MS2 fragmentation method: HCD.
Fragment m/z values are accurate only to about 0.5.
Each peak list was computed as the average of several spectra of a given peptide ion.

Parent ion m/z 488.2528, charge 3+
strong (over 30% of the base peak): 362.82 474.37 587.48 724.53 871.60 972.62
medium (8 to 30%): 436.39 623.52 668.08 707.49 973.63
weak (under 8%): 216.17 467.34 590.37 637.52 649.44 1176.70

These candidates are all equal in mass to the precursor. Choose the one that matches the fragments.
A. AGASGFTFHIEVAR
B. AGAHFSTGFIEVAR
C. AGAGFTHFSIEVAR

A fits best. Matched ions (b and y): 9 for A, 3 for B and 3 for C.

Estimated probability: 0.99
Marked peaks:
724.53 → y6+
587.48 → y5+
871.60 → y7+
362.82 → y6++
474.37 → y4+
972.62 → y8+
436.39 → y7++
623.52 → y11-H2O++
973.63 → y8+ iso1
668.08 → y12++
707.49 → y6-NH3+
1176.70 → y10+